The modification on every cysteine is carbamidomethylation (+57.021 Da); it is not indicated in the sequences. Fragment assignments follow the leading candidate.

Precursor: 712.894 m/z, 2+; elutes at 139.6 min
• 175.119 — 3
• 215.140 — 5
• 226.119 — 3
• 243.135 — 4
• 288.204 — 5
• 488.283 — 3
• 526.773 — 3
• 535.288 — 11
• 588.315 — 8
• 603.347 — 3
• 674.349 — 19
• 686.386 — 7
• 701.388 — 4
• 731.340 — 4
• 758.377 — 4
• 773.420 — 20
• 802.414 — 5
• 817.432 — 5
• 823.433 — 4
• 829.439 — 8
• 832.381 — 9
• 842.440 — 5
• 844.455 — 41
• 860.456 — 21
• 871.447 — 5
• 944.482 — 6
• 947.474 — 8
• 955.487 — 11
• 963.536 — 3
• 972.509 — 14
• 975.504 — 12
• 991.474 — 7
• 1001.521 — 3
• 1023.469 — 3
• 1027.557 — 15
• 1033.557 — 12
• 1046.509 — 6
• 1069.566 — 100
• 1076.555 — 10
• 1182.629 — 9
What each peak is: 175.119: y1 | 215.140: a2 | 226.119: int PQ | 243.135: b2 | 488.283: y4 | 526.773: y10-NH3^2+ | 535.288: y10^2+ | 674.349: y6 | 773.420: y7 | 844.455: y8 | 955.487: y9-NH3 | 972.509: y9 | 1033.557: b10-NH3 | 1069.566: y10
Likeliest peptide: EILPQAVGELAER, 0.99
Share of listed intensity explained: 58%
Protein: Uncharacterized protein (BN1205_067910, B9Q850)
Residues: 1278-1290
Order not shown by the fragments: E1-I2, G8-E9, L10-E12

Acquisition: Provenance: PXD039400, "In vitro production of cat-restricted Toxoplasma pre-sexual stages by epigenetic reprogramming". Species in the dataset: Homo sapiens and Toxoplasma gondii RH. Experimental condition: strain: RH AP2XII-1 mAID / AP2XI-2 mAID; material: infected human foreskin fibroblast cells; genotype: AP2XII-1 and AP2XI-2 conditional double knockdown (auxin-inducible degron); treatment: indole-3-acetic acid (AP2 depletion); time: 48 h; medium: DMEM with 10% fetal bovine serum. Proteolysis: trypsin. Acquisition instrument: Q Exactive HF.